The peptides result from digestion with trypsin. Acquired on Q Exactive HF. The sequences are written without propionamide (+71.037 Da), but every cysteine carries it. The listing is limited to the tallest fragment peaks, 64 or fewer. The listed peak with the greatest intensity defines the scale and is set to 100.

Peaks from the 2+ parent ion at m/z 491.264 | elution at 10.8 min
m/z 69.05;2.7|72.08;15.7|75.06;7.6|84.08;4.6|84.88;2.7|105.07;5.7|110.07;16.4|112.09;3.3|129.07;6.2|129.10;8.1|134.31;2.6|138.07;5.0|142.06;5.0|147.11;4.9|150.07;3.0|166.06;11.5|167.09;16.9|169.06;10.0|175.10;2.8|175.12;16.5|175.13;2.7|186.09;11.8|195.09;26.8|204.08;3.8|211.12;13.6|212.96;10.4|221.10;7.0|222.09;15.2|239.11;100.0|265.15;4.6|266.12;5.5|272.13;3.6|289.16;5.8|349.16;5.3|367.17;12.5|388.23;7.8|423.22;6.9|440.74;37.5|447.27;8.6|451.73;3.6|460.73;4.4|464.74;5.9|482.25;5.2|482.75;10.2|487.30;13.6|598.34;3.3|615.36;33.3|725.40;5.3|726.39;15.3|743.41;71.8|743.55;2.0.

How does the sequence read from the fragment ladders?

The precursor at m/z 491.264, charge 2+, has a neutral mass of 980.513 Da.

We read the y series from the C-terminus, starting from water plus a proton (19.018):
y1 175.12: +156.10 = R
y2 289.16: +114.04 = N
y3 388.23: +99.07 = V
y4 487.30: +99.07 = V
y5 615.36: +128.06 = Q
y6 743.41: +128.05 = Q
From the last y ion to the intact peptide (MH+): 238.11 = tentatively H + T, order unknown

Reading from the N-terminal end, the b series starts at a proton (1.007):
b2 239.11: +238.10 = tentatively H + T, order unknown
b3 367.17: +128.06 = Q

Combined: <238.10>QQVVNR. These steps give only the mass of each gap.

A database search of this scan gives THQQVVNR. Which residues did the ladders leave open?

Gap 238.10 -> TH (238.107)
The whole peptide comes to 980.515 Da, against 980.513 measured.

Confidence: high
Identified fragments:
239.11  b2
743.41  y6
440.74  y7++
615.36  y5
175.12  y1
110.07  imm H
72.08  imm V
726.39  y6-NH3
487.30  y4
211.12  a2
367.17  b3
482.75  prec-NH3++
388.23  y3
221.10  b2-H2O
289.16  y2
266.12  internal HQ
349.16  b3-H2O
482.25  prec-H2O++
272.13  y2-NH3
112.09  imm R-NH3